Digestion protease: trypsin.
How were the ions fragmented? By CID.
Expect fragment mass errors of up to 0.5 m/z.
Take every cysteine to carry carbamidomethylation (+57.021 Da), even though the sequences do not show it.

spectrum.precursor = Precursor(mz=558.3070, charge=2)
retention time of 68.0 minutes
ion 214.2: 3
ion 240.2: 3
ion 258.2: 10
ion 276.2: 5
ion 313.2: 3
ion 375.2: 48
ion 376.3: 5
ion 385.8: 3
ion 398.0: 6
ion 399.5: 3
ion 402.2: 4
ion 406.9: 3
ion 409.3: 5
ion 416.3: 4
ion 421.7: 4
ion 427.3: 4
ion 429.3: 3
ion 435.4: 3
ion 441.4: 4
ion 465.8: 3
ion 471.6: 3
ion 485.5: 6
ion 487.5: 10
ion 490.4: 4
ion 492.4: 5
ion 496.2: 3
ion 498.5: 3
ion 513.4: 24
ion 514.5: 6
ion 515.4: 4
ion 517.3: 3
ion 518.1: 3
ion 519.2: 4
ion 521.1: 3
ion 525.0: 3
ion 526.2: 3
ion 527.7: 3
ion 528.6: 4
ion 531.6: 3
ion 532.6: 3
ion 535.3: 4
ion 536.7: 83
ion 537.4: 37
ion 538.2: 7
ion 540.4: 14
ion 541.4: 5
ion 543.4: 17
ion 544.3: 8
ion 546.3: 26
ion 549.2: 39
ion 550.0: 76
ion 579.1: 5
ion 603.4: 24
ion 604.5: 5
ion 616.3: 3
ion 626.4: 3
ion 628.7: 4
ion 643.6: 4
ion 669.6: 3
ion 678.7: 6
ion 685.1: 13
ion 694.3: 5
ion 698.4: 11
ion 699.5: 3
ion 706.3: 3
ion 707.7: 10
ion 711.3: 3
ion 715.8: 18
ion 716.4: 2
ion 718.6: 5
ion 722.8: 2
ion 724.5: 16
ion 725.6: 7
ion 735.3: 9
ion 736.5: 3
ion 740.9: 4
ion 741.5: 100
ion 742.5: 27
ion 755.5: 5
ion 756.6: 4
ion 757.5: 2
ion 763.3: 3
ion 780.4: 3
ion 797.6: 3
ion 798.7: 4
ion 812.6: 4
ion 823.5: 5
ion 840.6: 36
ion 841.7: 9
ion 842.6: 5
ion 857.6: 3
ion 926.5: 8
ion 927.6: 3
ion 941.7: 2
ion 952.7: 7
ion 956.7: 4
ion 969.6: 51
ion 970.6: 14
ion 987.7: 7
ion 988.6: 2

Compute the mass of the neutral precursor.
It comes to 1114.599 Da, via (m/z − 1.00728) × 2.

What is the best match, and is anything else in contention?
[+43.0058]-VVRDLDVEK - fairly high, 85%; anything else - very low, 15%

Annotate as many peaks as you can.
276.2 (y(2)) | 375.2 (y(3)) | 490.4 (y(4)) | 603.4 (y(5)) | 487.5 (y(8) 2+) | 513.4 (b(4)) | 626.4 (b(5)) | 741.5 (b(6)) | 840.6 (b(7)) | 969.6 (b(8)) | 258.2 (y(2)-H2O) | 724.5 (b(6)-NH3) | 823.5 (b(7)-NH3) | 549.2 (prec-H2O 2+) | 376.3 (y(3) isotope) | 514.5 (b(4) isotope) | 604.5 (y(5) isotope) | 725.6 (b(6)-NH3 isotope) | 742.5 (b(6) isotope) | 841.7 (b(7) isotope) | 970.6 (b(8) isotope)